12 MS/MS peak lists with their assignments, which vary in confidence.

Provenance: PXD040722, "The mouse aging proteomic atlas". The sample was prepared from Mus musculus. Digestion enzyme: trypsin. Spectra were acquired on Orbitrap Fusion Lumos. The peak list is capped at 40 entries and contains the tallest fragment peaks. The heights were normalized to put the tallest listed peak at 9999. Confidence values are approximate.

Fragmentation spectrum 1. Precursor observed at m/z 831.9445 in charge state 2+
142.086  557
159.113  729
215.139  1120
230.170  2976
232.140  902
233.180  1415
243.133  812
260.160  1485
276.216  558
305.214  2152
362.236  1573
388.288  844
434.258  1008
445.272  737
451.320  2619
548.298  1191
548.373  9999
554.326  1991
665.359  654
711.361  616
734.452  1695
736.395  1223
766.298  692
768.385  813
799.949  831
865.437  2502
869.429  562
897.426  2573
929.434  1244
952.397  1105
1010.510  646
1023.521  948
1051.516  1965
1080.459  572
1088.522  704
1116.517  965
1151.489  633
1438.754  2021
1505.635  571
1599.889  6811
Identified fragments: 451.320 [y1+]; 548.373 [y2+]; 734.452 [y3+]; 362.236 [b1+]; 929.434 [b6+]; 445.272 [b2-CH4SO+]; 665.359 [b4-CH4SO+]; 736.395 [b5-CH4SO+]; 865.437 [b6-CH4SO+]; 1051.516 [b7-CH4SO+]; 799.949 [precursor-CH4SO++]; 305.214 [whole tag]
Proposed sequence: [TMTpro]-GM[Oxidation]YGAEWPK[TMTpro]
Posterior probability: 99%
PTMs: a TMTpro tag on the N-terminus, oxidation on M2 and a TMTpro tag on K9 | Bonds covered: 4 of 8 | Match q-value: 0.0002 | Taxon: Mus musculus

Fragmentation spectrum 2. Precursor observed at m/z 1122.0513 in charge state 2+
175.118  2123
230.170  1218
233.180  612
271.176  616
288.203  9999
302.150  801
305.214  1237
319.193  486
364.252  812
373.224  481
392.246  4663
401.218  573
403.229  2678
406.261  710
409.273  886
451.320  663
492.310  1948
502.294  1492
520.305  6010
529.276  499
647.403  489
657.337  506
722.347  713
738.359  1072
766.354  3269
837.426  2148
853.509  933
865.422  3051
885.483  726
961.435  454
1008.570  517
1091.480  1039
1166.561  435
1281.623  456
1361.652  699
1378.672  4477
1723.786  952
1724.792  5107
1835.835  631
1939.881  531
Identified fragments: 175.118 [y1+]; 288.203 [y2+]; 403.229 [y3+]; 722.347 [y6+]; 1281.623 [y11+]; 1378.672 [y12+]; 1723.786 [y15+]; 392.246 [b1+]; 520.305 [b2+]; 766.354 [b4+]; 865.422 [b5+]; 1166.561 [b8+]; 271.176 [y2-NH3+]; 961.435 [y8-NH3+]; 1361.652 [y12-NH3+]; 502.294 [b2-H2O+]; 364.252 [a1+]; 492.310 [a2+]; 738.359 [a4+]; 837.426 [a5+]; 302.150 [internal PGF]; 401.218 [internal VPGF]; 529.276 [internal PGFVQ]; 657.337 [internal PGFVQQ]; 305.214 [whole tag]
Proposed sequence: [+304.2071]-SQPC[+45.9877]VPGFVQQGFDDLR
Posterior probability: 90%
Taxon: Mus musculus

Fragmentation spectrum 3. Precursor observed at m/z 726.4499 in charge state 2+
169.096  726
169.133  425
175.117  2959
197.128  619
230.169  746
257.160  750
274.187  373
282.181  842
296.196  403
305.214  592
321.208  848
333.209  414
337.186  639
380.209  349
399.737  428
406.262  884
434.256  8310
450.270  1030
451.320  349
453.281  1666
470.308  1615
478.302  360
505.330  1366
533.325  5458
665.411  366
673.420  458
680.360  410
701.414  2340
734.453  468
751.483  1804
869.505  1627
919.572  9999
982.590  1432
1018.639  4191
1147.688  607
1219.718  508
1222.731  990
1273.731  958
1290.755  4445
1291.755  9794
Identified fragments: 175.117 [y1+]; 274.187 [y2+]; 470.308 [y4+]; 751.483 [y7+]; 919.572 [y9+]; 1018.639 [y10+]; 434.256 [b1+]; 533.325 [b2+]; 701.414 [b4+]; 869.505 [b6+]; 982.590 [b7+]; 257.160 [y2-NH3+]; 453.281 [y4-NH3+]; 734.453 [y7-NH3+]; 406.262 [a1+]; 505.330 [a2+]; 673.420 [a4+]; 169.096 [internal PA]; 169.133 [internal VP-CO]; 197.128 [internal VP]; 282.181 [internal PAL]; 296.196 [internal PVV]; 337.186 [internal PAPA]; 450.270 [internal PAPAL]; 478.302 [internal PALPV]; 305.214 [whole tag]
Proposed sequence: [TMTpro]-EVPAPALPVVR
Posterior probability: 99%
PTMs: a TMTpro tag on the N-terminus | Bonds covered: 7 of 10 | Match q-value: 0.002 | Taxon: Mus musculus

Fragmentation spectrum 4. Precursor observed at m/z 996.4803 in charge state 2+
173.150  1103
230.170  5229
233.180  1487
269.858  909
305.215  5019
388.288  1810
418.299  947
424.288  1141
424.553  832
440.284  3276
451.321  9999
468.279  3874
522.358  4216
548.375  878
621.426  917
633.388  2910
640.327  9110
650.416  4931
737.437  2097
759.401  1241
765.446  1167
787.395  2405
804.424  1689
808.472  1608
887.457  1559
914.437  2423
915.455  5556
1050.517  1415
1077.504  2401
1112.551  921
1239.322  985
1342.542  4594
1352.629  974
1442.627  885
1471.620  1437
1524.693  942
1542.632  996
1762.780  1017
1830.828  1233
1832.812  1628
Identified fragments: 451.321 [y1+]; 522.358 [y2+]; 650.416 [y3+]; 765.446 [y4+]; 914.437 [y5+]; 1077.504 [y6+]; 1352.629 [y8+]; 1524.693 [y10+]; 468.279 [b1+]; 640.327 [b3+]; 787.395 [b4+]; 915.455 [b5+]; 1342.542 [b8+]; 633.388 [y3-NH3+]; 440.284 [a1+]; 759.401 [a4+]; 887.457 [a5+]; 305.215 [whole tag]
Proposed sequence: [+304.2071]-YGDFQYC[+45.9877]DQAK[+304.2071]
Posterior probability: 90%
Taxon: Mus musculus

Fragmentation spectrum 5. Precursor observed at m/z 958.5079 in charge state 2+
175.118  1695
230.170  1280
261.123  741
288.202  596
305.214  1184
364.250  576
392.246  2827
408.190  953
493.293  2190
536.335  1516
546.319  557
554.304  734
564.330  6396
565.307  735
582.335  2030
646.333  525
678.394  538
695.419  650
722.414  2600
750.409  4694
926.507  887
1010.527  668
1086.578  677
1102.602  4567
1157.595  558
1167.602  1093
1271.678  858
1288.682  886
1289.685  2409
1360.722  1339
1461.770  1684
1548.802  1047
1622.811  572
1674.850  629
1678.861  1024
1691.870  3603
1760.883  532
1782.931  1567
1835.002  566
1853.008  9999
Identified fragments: 175.118 [y1+]; 646.333 [y5+]; 392.246 [b1+]; 493.293 [b2+]; 564.330 [b3+]; 750.409 [b4+]; 1010.527 [b6+]; 1157.595 [b7+]; 582.335 [y5-CH4SO+]; 695.419 [y6-CH4SO+]; 1102.602 [y9-CH4SO+]; 1288.682 [y10-CH4SO+]; 546.319 [b3-H2O+]; 364.250 [a1+]; 536.335 [a3+]; 722.414 [a4+]; 926.507 [precursor-CH4SO++]; 408.190 [internal PYF]; 305.214 [whole tag]
Proposed sequence: [TMTpro]-STAWPYFLPM[Oxidation]LNR
Posterior probability: 99%
PTMs: a TMTpro tag on the N-terminus and oxidation on M10 | Bonds covered: 8 of 12 | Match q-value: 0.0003 | Taxon: Mus musculus

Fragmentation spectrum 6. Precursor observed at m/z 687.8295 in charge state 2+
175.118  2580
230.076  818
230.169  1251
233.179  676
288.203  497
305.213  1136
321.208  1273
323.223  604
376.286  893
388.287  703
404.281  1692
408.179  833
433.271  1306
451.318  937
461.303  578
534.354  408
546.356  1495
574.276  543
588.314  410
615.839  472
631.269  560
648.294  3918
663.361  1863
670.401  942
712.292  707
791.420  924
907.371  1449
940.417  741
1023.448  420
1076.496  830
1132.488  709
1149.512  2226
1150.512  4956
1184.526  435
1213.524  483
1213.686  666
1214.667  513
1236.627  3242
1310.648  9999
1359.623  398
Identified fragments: 175.118 [y1+]; 288.203 [y2+]; 712.292 [y5+]; 404.281 [b1+]; 461.303 [b2+]; 663.361 [b4+]; 791.420 [b5+]; 940.417 [b6+]; 648.294 [y5-CH4SO+]; 907.371 [y8-CH4SO+]; 1023.448 [b7-CH4SO+]; 376.286 [a1+]; 305.213 [whole tag]
Proposed sequence: [+304.2071]-VGSDQC[+45.9877]M[+15.9949]LR
Posterior probability: 90%
Taxon: Mus musculus

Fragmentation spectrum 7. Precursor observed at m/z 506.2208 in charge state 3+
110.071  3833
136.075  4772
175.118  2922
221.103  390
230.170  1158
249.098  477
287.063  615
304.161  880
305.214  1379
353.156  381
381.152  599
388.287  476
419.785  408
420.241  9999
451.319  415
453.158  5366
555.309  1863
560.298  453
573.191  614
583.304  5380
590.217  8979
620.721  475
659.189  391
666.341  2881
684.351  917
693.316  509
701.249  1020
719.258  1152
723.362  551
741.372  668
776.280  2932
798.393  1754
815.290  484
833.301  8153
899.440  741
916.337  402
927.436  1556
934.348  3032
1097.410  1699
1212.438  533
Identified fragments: 175.118 [y1+]; 304.161 [y2+]; 453.158 [y3+]; 590.217 [y4+]; 719.258 [y5+]; 776.280 [y6+]; 833.301 [y7+]; 934.348 [y8+]; 1097.410 [y9+]; 420.241 [b1+]; 583.304 [b2+]; 684.351 [b3+]; 741.372 [b4+]; 798.393 [b5+]; 927.436 [b6+]; 573.191 [y4-NH3+]; 701.249 [y5-H2O+]; 815.290 [y7-H2O+]; 916.337 [y8-H2O+]; 666.341 [b3-H2O+]; 723.362 [b4-H2O+]; 555.309 [a2+]; 899.440 [a6+]; 287.063 [internal HC[+45.9877]]; 381.152 [internal GGEH]; 110.071 [immonium H]; 136.075 [immonium Y]; 305.214 [whole tag]
Proposed sequence: [+304.2071]-DYTGGEHC[+45.9877]ER
Posterior probability: 90%
Taxon: Mus musculus

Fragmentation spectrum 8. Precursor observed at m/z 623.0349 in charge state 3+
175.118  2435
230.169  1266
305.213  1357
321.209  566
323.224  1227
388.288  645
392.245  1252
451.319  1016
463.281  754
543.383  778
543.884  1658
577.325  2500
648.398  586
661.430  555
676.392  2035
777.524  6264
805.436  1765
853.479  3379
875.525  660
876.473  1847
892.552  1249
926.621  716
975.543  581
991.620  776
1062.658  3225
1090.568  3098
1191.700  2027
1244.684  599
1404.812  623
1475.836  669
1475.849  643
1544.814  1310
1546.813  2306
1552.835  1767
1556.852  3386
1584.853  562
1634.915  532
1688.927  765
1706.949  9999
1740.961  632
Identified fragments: 175.118 [y1+]; 777.524 [y4+]; 892.552 [y5+]; 991.620 [y6+]; 1062.658 [y7+]; 1191.700 [y8+]; 1404.812 [y10+]; 1475.849 [y11+]; 392.245 [b1+]; 463.281 [b2+]; 577.325 [b3+]; 676.392 [b4+]; 805.436 [b5+]; 876.473 [b6+]; 975.543 [b7+]; 1090.568 [b8+]; 661.430 [y3-NH3+]; 875.525 [y5-NH3+]; 648.398 [a4+]; 305.213 [whole tag]
Proposed sequence: [TMTpro]-SANVEAVDVAK[TMTpro]R
Posterior probability: 99%
PTMs: a TMTpro tag on the N-terminus and a TMTpro tag on K11 | Bonds covered: 9 of 11 | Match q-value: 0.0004 | Taxon: Mus musculus

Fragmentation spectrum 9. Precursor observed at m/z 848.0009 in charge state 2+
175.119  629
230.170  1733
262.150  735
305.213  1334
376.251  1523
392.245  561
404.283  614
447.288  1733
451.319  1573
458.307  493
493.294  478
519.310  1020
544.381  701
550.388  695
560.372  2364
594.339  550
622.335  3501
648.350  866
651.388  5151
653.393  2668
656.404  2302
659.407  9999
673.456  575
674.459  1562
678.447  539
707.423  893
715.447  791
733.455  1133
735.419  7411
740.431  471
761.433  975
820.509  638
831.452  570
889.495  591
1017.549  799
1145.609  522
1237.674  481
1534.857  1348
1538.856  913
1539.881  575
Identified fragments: 451.319 [y1+]; 550.388 [y2+]; 678.447 [y3+]; 404.283 [b1+]; 519.310 [b2+]; 648.350 [b3+]; 761.433 [b4+]; 889.495 [b5+]; 1017.549 [b6+]; 1145.609 [b7+]; 305.213 [whole tag]
Proposed sequence: [TMTpro]-VDELQQQVK[TMTpro]
Posterior probability: 90%
PTMs: a TMTpro tag on the N-terminus and a TMTpro tag on K9 | Bonds covered: 8 of 8 | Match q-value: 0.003 | Taxon: Mus musculus

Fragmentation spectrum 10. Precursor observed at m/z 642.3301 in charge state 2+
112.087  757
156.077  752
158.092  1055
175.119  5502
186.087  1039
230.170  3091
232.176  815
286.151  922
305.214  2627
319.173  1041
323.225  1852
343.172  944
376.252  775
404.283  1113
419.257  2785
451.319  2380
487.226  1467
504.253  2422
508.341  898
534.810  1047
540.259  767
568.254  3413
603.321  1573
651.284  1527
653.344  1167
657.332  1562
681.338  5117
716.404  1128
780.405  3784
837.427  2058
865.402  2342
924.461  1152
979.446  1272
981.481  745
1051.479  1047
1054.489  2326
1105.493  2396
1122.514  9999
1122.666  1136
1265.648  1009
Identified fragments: 175.119 [y1+]; 504.253 [y5+]; 603.321 [y6+]; 716.404 [y7+]; 865.402 [y8+]; 419.257 [b1+]; 568.254 [b2+]; 681.338 [b3+]; 780.405 [b4+]; 837.427 [b5+]; 924.461 [b6+]; 981.481 [b7+]; 158.092 [y1-NH3+]; 286.151 [y2-NH3+]; 343.172 [y3-NH3+]; 487.226 [y5-NH3+]; 540.259 [a2+]; 653.344 [a3+]; 186.087 [internal GQ]; 112.087 [immonium R-NH3]; 305.214 [whole tag]
Proposed sequence: [+304.2071]-NC[+45.9877]LVGSGQR
Posterior probability: 90%
Taxon: Mus musculus

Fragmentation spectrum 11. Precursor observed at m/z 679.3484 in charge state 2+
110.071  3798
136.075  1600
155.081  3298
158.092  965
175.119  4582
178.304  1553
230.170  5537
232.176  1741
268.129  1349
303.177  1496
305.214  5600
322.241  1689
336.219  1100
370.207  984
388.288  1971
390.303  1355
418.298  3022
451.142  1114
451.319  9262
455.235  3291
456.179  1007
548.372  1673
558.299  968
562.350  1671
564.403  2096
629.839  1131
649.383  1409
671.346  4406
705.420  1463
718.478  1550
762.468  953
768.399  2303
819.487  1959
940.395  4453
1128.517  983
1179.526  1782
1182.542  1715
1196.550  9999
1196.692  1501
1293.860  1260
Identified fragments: 175.119 [y1+]; 940.395 [y10+]; 418.298 [b1+]; 562.350 [b3+]; 649.383 [b4+]; 762.468 [b5+]; 819.487 [b6+]; 158.092 [y1-NH3+]; 451.142 [y4-NH3+]; 390.303 [a1+]; 305.214 [whole tag]
Proposed sequence: [+304.2071]-LSGSLGAGSC[+45.9877]R
Posterior probability: 90%
Taxon: Mus musculus

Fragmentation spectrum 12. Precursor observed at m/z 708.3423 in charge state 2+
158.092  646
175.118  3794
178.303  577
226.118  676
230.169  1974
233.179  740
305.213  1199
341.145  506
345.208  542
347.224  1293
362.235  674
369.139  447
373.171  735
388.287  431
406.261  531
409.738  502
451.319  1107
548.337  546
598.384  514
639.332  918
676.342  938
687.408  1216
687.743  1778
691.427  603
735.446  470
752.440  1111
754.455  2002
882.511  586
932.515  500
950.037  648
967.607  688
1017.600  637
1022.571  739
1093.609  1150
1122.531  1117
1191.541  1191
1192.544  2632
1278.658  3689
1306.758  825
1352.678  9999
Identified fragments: 175.118 [y1+]; 362.235 [b1+]; 158.092 [y1-NH3+]; 676.342 [precursor-CH4SO++]; 305.213 [whole tag]
Proposed sequence: [+304.2071]-GLQGM[+15.9949]C[+45.9877]VGER
Posterior probability: 60%